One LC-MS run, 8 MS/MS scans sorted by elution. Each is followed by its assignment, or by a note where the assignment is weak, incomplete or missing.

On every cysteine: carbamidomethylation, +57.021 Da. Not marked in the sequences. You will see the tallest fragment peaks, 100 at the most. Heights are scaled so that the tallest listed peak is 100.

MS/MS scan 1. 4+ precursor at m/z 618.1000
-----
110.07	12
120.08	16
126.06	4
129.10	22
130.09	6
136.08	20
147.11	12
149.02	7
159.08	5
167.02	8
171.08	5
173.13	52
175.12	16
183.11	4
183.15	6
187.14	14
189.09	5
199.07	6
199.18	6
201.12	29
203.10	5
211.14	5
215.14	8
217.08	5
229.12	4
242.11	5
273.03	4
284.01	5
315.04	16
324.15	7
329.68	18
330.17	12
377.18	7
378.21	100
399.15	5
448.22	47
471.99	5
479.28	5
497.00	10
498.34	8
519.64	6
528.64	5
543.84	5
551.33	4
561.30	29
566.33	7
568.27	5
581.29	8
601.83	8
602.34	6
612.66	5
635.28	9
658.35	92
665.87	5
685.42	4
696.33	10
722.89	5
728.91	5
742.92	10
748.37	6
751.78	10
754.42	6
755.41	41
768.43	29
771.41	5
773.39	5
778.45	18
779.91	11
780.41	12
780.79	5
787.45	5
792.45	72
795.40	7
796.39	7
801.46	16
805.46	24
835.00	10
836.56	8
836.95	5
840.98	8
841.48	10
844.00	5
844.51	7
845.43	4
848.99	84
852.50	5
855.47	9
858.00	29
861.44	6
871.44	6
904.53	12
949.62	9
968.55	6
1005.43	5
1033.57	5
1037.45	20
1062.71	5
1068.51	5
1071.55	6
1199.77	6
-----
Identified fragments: 175.12 [y_1 +R], 377.18 [y_3 +SD], 448.22 [y_4 +A], 561.30 [y_5 +I], 658.35 [y_6 +P], 329.68 [y_6^2+], 755.41 [y_7 +P], 378.21 [y_7^2+], 751.78 [y_20^3+], 780.79 [y_21^3+ +S], 217.08 [b_2 +ES], 801.46 [b_14^2+], 858.00 [b_15^2+ +I], 844.00 [y_15-NH3^2+], 199.07 [b_2-H2O], 399.15 [b_4-H2O], 635.28 [b_6-H2O], 748.37 [b_7-H2O], 861.44 [b_8-H2O], 742.92 [b_13-H2O^2+], 792.45 [b_14-H2O^2+], 848.99 [b_15-H2O^2+], 189.09 [a_2], 159.08 [int SA], 183.15 [int PL-CO], 201.12 [int EV-CO], 211.14 [int PL], 229.12 [int EV], 581.29 [int PPIASD], 110.07 [immonium H]
Best match: ESAEVHLIKERPLVIPPIASDR (prob. 0.90)
Species: Homo sapiens

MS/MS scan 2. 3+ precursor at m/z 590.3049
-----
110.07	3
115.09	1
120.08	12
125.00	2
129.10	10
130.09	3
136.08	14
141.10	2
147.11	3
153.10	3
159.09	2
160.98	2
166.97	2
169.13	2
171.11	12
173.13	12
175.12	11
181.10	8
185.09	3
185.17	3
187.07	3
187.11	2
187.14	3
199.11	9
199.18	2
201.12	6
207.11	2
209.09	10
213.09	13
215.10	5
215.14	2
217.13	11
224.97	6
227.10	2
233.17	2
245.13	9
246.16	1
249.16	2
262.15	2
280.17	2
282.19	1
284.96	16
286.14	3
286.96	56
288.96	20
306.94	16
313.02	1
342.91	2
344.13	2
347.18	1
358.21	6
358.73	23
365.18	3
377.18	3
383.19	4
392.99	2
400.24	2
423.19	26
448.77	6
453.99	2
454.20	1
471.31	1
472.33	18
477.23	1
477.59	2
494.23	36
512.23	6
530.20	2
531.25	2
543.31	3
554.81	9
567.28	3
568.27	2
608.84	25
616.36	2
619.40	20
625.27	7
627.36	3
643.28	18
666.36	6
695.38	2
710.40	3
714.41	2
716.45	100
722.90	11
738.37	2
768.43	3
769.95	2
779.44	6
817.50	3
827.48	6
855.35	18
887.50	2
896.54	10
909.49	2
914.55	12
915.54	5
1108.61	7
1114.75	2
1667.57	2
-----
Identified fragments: 175.12 [y_1 +R], 246.16 [y_2 +A], 472.33 [y_4 +LL], 619.40 [y_5 +F], 716.45 [y_6 +P], 358.73 [y_6^2+], 817.50 [y_7 +T], 914.55 [y_8 +P], 227.10 [b_2 +EP], 512.23 [b_5 +VDA], 643.28 [b_6 +M], 855.35 [b_8 +PD], 400.24 [y_7-H2O^2+], 896.54 [y_8-H2O], 448.77 [y_8-H2O^2+], 1108.61 [y_10-H2O], 554.81 [y_10-H2O^2+], 209.09 [b_2-H2O], 423.19 [b_4-H2O], 494.23 [b_5-H2O], 625.27 [b_6-H2O], 199.11 [a_2], 185.09 [int PD-CO], 187.07 [int DA], 187.11 [int VD-CO], 213.09 [int PD], 215.10 [int VD], 217.13 [int PF-CO], 245.13 [int PF], 286.14 [int VDA], 344.13 [int MPD], 358.21 [int PFL], 383.19 [int PVDA], 120.08 [immonium F]
Best match: EPVDAMPDPTPFLLAR (prob. 0.99)
Species: Homo sapiens

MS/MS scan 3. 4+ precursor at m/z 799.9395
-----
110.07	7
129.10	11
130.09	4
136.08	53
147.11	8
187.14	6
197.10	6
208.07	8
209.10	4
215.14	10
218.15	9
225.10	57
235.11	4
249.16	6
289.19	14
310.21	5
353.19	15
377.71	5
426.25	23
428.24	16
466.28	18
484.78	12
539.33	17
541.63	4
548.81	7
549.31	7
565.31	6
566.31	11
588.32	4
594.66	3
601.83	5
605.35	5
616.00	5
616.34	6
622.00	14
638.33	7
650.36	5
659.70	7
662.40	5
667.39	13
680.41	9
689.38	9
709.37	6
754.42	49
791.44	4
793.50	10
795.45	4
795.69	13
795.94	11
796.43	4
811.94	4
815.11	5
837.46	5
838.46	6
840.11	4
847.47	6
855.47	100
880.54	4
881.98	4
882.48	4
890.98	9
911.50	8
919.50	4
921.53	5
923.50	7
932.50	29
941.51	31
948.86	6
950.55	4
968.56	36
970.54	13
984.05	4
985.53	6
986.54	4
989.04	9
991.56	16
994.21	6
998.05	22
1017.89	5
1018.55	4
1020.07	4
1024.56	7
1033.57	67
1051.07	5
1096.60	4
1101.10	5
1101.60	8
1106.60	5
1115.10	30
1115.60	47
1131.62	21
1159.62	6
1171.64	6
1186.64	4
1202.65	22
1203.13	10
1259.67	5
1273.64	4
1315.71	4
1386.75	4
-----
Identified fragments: 147.11 [y_1 +K], 218.15 [y_2 +A], 289.19 [y_3 +A], 426.25 [y_4 +H], 539.33 [y_5 +L], 667.39 [y_6 +Q], 754.42 [y_7 +S], 377.71 [y_7^2+], 855.47 [y_8 +T], 428.24 [y_8^2+], 968.56 [y_9 +L], 484.78 [y_9^2+], 1131.62 [y_10 +Y], 566.31 [y_10^2+], 1202.65 [y_11 +A], 601.83 [y_11^2+], 1051.07 [y_19^2+], 1115.60 [y_20^2+ +E], 1315.71 [y_24^2+], 948.86 [y_26^3+ +LT], 991.56 [y_27^3+ +K], 225.10 [b_2 +SH], 353.19 [b_3 +K], 466.28 [b_4 +L], 680.41 [b_6 +TL], 793.50 [b_7 +L], 880.54 [b_8 +S], 1096.60 [b_10 +SE], 548.81 [b_10^2+], 605.35 [b_11^2+ +L], 811.94 [b_14^2+ +EQR], 541.63 [b_14^3+], 847.47 [b_15^2+ +A], 565.31 [b_15^3+], 890.98 [b_16^2+ +S], 941.51 [b_17^2+ +T], 998.05 [b_18^2+ +I], 1033.57 [b_19^2+ +A], 689.38 [b_19^3+], 1115.10 [b_20^2+ +Y], 1171.64 [b_21^2+ +L], 815.11 [b_22^3+ +T], 129.10 [y_1-H2O], 130.09 [y_1-NH3], 650.36 [y_6-NH3], 837.46 [y_8-H2O], 950.55 [y_9-H2O], 985.53 [y_18-H2O^2+], 549.31 [b_5-H2O], 662.40 [b_6-H2O], 881.98 [b_16-H2O^2+], 882.48 [b_16-NH3^2+], 932.50 [b_17-H2O^2+], 989.04 [b_18-H2O^2+], 1024.56 [b_19-H2O^2+], 1106.60 [b_20-NH3^2+], 197.10 [a_2], 795.69 [precursor-NH3^4+], 187.14 [int LT-CO], 209.10 [int HA], 215.14 [int LT], 235.11 [int AY], 110.07 [immonium H], 136.08 [immonium Y], 795.94 [precursor-NH3^4+ M+1]
Best match: SHKLTLLSSELEQRASTIAYLTSQLHAAK (prob. 0.99)
Species: Homo sapiens

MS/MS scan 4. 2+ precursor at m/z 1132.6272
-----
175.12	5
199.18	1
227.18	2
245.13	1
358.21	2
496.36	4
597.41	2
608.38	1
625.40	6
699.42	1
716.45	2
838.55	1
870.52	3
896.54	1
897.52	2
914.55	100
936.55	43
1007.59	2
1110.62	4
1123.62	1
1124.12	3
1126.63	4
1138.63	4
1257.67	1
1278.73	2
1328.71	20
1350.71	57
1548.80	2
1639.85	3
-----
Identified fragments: 175.12 [y_1 +R], 716.45 [y_6], 914.55 [y_8 +PT], 1126.63 [y_10 +PD], 1257.67 [y_11 +M], 1328.71 [y_12 +A], 1639.85 [y_15 +PVD], 227.18 [b_2 +LL], 496.36 [b_4 +LR], 625.40 [b_5 +E], 936.55 [b_8 +PVD], 1007.59 [b_9 +A], 1138.63 [b_10 +M], 1350.71 [b_12 +PD], 1548.80 [b_14 +PT], 699.42 [y_6-NH3], 896.54 [y_8-H2O], 897.52 [y_8-NH3], 608.38 [b_5-NH3], 199.18 [a_2], 597.41 [a_5], 1123.62 [precursor-H2O^2+], 1124.12 [precursor-NH3^2+], 245.13 [int PF], 358.21 [int PFL]
Best match: LLLREPVDAMPDPTPFLLAR (prob. 0.90)
Species: Homo sapiens

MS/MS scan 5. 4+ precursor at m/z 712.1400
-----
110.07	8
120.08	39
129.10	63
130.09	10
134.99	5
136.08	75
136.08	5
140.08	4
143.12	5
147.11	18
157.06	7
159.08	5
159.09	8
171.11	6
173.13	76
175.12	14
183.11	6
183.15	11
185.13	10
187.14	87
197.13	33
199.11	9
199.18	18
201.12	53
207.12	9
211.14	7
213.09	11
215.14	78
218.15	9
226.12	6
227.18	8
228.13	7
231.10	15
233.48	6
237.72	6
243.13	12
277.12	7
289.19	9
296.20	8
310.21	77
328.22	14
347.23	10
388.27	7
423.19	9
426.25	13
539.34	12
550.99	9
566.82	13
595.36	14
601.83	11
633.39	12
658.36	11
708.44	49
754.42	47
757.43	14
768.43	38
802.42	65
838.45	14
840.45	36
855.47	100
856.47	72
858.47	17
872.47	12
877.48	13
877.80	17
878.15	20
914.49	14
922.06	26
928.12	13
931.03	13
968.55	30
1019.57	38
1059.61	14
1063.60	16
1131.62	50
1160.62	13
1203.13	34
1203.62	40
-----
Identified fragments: 147.11 [y_1 +K], 218.15 [y_2 +A], 289.19 [y_3 +A], 426.25 [y_4 +H], 539.34 [y_5 +L], 754.42 [y_7 +SQ], 855.47 [y_8 +T], 968.55 [y_9 +L], 1131.62 [y_10 +Y], 601.83 [y_11^2+ +A], 658.36 [y_12^2+ +I], 1203.13 [y_22^2+], 802.42 [y_22^3+], 877.80 [y_24^3+ +LL], 215.14 [b_2 +LT], 328.22 [b_3 +L], 129.10 [y_1-H2O], 130.09 [y_1-NH3], 201.12 [y_2-NH3], 838.45 [y_8-NH3], 197.13 [b_2-H2O], 310.21 [b_3-H2O], 187.14 [a_2], 159.08 [int AS], 185.13 [int IA], 199.18 [int LL-CO], 227.18 [int LL], 243.13 [int EL], 110.07 [immonium H], 136.08 [immonium Y]
Best match: LTLLSSELEQ[Deamidated]RASTIAYLTSQLHAAK (prob. 0.80); or LTLLSSELEQRASTIAYLTSQLHAAK as its M+1 isotope (prob. 0.20)
Either deamidation, or the instrument picked a heavier isotope.
Species: Homo sapiens

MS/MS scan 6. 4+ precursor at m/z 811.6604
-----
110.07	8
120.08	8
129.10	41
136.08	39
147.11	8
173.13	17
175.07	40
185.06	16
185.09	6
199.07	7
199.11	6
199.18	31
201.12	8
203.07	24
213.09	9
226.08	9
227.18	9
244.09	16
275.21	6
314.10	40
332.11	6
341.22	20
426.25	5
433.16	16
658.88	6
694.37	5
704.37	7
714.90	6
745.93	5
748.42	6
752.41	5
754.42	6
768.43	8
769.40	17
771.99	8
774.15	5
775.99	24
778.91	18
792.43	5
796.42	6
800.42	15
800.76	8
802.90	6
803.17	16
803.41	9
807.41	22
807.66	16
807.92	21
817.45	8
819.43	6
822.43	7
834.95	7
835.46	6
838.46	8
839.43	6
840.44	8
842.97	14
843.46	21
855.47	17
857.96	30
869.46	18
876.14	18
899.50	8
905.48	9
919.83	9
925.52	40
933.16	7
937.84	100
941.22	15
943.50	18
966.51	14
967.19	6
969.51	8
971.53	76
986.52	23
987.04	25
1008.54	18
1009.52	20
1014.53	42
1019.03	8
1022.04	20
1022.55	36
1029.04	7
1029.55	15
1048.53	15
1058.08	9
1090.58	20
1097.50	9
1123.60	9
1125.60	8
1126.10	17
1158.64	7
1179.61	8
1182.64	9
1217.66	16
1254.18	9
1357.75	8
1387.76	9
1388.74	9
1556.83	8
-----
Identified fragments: 147.11 [y_1 +K], 275.21 [y_2 +K], 769.40 [y_6], 1029.55 [y_8 +LF], 1357.75 [y_11 +SLK], 714.90 [y_12^2+ +A], 1556.83 [y_13 +Q], 842.97 [y_14^2+ +Q], 899.50 [y_15^2+ +L], 986.52 [y_17^2+ +SS], 1022.04 [y_18^2+ +A], 937.84 [y_25^3+], 971.53 [y_26^3+ +T], 1014.53 [y_27^3+ +E], 203.07 [b_2 +DS], 332.11 [b_3 +E], 433.16 [b_4 +T], 129.10 [y_1-H2O], 185.06 [b_2-H2O], 314.10 [b_3-H2O], 175.07 [a_2], 807.41 [precursor-NH3^4+], 120.08 [immonium F], 136.08 [immonium Y], 807.66 [precursor-NH3^4+ M+1]
Best match: DSETGENIRQAASSLQQASLKLFEMAYKK (prob. 0.90)
Species: Homo sapiens

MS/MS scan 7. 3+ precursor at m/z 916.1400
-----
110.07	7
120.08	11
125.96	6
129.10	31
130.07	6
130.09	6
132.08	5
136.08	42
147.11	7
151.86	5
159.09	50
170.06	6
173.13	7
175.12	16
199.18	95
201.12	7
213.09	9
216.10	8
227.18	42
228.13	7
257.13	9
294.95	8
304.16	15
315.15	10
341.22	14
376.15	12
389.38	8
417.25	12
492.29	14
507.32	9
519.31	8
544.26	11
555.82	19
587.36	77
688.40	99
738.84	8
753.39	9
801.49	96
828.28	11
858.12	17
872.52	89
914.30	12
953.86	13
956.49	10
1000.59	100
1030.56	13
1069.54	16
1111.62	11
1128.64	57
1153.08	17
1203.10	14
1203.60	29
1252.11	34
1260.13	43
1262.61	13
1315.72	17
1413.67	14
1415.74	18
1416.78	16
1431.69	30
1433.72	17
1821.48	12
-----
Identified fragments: 175.12 [y_1 +R], 304.16 [y_2 +E], 417.25 [y_3 +L], 587.36 [y_5 +GL], 688.40 [y_6 +T], 801.49 [y_7 +L], 872.52 [y_8 +A], 1000.59 [y_9 +Q], 1128.64 [y_10 +Q], 1203.10 [y_20^2+], 1260.13 [y_21^2+ +N], 227.18 [b_2 +II], 341.22 [b_3 +N], 1431.69 [b_12], 1111.62 [y_10-NH3], 555.82 [y_10-H2O^2+], 1413.67 [b_12-H2O], 199.18 [a_2], 173.13 [int SL-CO], 201.12 [int SL], 216.10 [int NT], 228.13 [int IN], 257.13 [int QQ], 315.15 [int WQ], 544.26 [int TWQQ], 110.07 [immonium H], 136.08 [immonium Y], 159.09 [immonium W], 1203.60 [y_20^2+ M+1]
Best match: IINTEQYMHSLTWQQALTGLLER as its M+1 isotope (prob. 0.90)
Species: Homo sapiens

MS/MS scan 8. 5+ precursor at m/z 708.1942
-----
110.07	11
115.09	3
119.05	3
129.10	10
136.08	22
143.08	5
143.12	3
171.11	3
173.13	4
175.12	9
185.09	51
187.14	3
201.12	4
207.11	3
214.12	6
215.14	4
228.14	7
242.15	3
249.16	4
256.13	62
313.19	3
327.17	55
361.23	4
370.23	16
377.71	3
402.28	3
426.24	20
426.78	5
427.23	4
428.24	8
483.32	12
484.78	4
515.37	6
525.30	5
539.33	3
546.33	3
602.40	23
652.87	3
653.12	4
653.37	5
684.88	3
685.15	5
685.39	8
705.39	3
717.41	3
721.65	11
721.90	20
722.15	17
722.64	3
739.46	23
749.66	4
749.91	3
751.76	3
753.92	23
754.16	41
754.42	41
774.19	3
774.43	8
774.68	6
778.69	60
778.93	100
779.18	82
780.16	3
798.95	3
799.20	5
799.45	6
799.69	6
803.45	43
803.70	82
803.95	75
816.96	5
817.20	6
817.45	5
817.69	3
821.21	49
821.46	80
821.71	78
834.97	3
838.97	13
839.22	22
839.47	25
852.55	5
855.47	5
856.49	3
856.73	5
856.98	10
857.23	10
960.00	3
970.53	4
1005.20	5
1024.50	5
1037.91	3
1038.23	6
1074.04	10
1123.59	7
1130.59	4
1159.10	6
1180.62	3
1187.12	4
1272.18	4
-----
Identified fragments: 175.12 [y_1 +R], 402.28 [y_3 +VK], 515.37 [y_4 +I], 602.40 [y_5 +S], 739.46 [y_6 +H], 370.23 [y_6^2+], 852.55 [y_7 +L], 426.78 [y_7^2+], 483.32 [y_8^2+ +I], 546.33 [y_14^3+], 970.53 [y_17^2+ +STD], 751.76 [y_20^3+ +SLL], 1037.91 [y_27^3+], 185.09 [b_2 +[Acetyl]-AA], 256.13 [b_3 +A], 327.17 [b_4 +A], 426.24 [b_5 +V], 525.30 [b_6 +V], 799.45 [b_15^2+], 361.23 [y_6-H2O^2+], 228.14 [a_3], 214.12 [int AAA], 242.15 [int AAV], 313.19 [int AAAV], 110.07 [immonium H]
Best match: [Acetyl]-AAAAVVEFQRAQSLLSTDREASIDILHSIVKR (prob. 0.90)
Species: Homo sapiens

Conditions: The material is from Homo sapiens. The protease here was trypsin. The data were collected using HCD fragmentation.